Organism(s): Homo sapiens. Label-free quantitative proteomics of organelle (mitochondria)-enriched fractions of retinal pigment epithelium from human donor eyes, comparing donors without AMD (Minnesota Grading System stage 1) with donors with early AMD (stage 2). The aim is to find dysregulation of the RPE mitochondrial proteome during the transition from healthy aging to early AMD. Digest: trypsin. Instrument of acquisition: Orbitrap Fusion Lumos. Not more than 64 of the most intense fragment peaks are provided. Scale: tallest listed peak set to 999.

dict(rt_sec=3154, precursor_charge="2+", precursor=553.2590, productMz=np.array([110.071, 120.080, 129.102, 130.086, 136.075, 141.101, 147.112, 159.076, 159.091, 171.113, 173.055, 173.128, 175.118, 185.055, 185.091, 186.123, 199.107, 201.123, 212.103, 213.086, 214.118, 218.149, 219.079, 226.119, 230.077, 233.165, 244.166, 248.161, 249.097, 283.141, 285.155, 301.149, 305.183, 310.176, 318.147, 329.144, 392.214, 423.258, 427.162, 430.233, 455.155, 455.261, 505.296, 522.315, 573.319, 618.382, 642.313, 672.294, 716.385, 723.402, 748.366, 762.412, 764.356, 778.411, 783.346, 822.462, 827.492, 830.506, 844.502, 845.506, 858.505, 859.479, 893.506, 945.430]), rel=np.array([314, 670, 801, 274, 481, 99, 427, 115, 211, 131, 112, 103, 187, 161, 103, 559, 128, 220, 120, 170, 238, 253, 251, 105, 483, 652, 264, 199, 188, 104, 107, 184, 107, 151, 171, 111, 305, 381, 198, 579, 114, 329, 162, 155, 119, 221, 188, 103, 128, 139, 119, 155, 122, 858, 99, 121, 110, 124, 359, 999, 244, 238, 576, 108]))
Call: ANSMEGLMPR (60%)
Fragment annotation:
m/z 175.118: y1
m/z 573.319: y5